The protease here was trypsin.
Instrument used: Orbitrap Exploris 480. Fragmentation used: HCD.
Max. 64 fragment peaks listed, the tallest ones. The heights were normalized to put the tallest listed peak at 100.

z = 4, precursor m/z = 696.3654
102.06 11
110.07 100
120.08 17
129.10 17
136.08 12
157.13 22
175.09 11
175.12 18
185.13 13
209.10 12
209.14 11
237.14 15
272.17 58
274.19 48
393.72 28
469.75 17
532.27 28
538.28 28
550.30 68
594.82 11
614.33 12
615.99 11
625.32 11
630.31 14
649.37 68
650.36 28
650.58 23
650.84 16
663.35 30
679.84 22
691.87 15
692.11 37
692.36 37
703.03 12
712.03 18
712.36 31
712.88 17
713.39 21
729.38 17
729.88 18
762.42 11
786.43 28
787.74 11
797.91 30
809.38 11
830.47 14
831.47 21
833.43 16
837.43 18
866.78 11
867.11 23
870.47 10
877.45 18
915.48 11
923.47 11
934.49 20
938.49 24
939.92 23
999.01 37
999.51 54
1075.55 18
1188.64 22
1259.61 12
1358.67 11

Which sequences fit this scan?
* ALTHFRPDHIHVVTNEEHVFEVR: 99%

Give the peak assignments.
mz,ion
102.06,imm E
110.07,imm H
120.08,imm F
157.13,a2
175.12,y1
185.13,b2
209.14,internal-HV-28
237.14,internal-HV
274.19,y2
393.72,y6^2
469.75,b8^2
532.27,y13^3
538.28,b9^2
550.30,y4
594.82,b10^2
630.31,y10^2
649.37,y5
663.35,b11^2
679.84,y11^2
692.11,precursor-17^4
692.36,precursor-17^4 iso1
712.03,b18^3
712.36,b18^3 iso1
712.88,b12^2
713.39,b12^2 iso1
729.38,y12^2
729.88,y12^2 iso1
762.42,b13^2
786.43,y6
797.91,y13^2
866.78,y21^3
867.11,y21^3 iso1
915.48,y7
934.49,b16^2
938.49,b8
999.01,b17^2
999.51,b17^2 iso1
1075.55,b9
1188.64,b10
1259.61,y10
1358.67,y11

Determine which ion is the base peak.
m/z 110.07 corresponds to imm H, i.e. the immonium ion of histidine.

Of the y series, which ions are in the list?
y1, y2, y4, y5, y6, y7, y10, y11, y12, y13 and y21.

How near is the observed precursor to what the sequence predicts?
Taking 696.3598 as the calculated m/z, the error equals +8.1 ppm.